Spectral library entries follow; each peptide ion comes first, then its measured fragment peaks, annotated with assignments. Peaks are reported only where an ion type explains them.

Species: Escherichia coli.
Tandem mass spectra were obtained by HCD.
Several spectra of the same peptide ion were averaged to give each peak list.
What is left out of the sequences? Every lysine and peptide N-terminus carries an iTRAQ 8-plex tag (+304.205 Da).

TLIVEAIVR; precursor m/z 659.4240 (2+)
102.056 13 = immonium E
158.094 17 = y1-NH3+
175.120 100 = y1+
257.163 19 = y2-NH3+
305.212 16 = tag ion
406.262 25 = b1+
458.313 41 = y4+
519.347 23 = b2+
587.356 13 = y5+
632.433 24 = b3+
650.426 23 = prec-H2O++
686.427 28 = y6+
799.513 27 = y7+
860.546 14 = b5+
912.596 39 = y8+
931.584 17 = b6+
Assignment confidence: 99%